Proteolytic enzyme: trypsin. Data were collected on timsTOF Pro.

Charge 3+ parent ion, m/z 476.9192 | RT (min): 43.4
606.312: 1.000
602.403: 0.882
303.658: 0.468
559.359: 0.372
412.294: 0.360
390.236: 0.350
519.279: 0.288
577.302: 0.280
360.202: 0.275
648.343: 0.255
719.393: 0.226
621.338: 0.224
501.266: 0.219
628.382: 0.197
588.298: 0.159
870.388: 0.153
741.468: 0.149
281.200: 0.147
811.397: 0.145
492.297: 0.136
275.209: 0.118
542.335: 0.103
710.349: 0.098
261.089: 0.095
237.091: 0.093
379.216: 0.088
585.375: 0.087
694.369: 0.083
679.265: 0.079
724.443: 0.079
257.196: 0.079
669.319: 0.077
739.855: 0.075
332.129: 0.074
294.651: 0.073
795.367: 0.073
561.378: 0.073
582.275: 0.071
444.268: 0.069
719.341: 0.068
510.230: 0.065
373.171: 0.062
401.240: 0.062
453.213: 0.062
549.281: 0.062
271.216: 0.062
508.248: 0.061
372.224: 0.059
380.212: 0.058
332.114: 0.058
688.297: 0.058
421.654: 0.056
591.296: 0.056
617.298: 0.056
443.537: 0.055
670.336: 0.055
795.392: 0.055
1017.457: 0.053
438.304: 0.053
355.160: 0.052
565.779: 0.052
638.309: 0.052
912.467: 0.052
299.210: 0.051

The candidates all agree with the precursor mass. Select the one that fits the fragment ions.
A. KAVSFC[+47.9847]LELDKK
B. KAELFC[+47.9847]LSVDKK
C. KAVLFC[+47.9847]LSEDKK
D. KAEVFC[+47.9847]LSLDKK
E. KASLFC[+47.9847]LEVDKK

Select C (KAVLFC[+47.9847]LSEDKK).

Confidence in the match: 0.90
Fragment ions: 275.209 = y2; 390.236 = y3; 519.279 = y4; 606.312 = y5; 303.658 = y5++; 719.393 = y6; 360.202 = y6++; 870.388 = y7; 1017.457 = y8; 565.779 = y9++; 299.210 = b3; 412.294 = b4; 559.359 = b5; 710.349 = b6; 257.196 = y2-H2O; 372.224 = y3-H2O; 501.266 = y4-H2O; 588.298 = y5-H2O; 294.651 = y5-H2O++; 281.200 = b3-H2O; 542.335 = b5-NH3; 271.216 = a3; 355.160 = int(EDK-H2O); 373.171 = int(EDK)